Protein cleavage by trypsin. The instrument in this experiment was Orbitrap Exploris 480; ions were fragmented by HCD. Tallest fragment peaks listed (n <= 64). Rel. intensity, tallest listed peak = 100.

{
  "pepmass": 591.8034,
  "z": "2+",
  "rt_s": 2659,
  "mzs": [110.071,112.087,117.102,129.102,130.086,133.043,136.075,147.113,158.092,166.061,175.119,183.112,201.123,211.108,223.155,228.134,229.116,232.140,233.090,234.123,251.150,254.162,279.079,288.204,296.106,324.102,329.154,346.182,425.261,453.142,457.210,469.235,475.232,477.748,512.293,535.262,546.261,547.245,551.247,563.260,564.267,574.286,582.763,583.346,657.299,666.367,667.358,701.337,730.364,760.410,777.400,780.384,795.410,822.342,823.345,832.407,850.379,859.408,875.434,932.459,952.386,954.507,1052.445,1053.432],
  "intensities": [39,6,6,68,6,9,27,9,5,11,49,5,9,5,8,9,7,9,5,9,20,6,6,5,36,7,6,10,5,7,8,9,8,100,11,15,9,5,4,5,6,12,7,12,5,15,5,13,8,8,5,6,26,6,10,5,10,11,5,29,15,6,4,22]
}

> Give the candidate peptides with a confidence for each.
LHGDLAYTHR (confident)

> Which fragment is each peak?
175.119 (y1) | 110.071 (H immonium) | 932.459 (y8) | 136.075 (Y immonium) | 251.150 (b2) | 535.262 (y9++) | 223.155 (a2) | 760.410 (y6) | 112.087 (R-NH3 immonium) | 158.092 (y1-NH3) | 875.434 (y7)
Probably mixed in: C[+57.0215]YEM[+15.9949]ASHLR (2+), giving 288.204 (y2) | 324.102 (b2) | 425.261 (y3) | 453.142 (b3) | 512.293 (y4) | 730.364 (y6) | 859.408 (y7)